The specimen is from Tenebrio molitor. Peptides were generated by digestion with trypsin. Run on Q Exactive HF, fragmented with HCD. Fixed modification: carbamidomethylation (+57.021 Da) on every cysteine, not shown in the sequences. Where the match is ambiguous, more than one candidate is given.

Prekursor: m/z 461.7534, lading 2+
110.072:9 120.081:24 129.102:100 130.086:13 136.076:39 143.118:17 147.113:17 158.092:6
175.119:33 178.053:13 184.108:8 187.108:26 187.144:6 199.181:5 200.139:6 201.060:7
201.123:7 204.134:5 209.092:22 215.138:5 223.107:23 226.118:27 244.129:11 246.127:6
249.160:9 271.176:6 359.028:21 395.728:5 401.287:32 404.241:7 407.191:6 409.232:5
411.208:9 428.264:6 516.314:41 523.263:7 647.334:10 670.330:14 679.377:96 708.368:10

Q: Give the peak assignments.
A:
- 175.119: y1+
- 401.287: y3+
- 516.314: y4+
- 679.377: y5+
- 404.241: y6++
- 244.129: b2+
- 407.191: b3+
- 158.092: y1-NH3+
- 271.176: y2-NH3+
- 395.728: y6-NH3++
- 226.118: b2-H2O+
- 136.076: Imm-Y

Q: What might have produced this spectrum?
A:
1. DKYDILR | 98%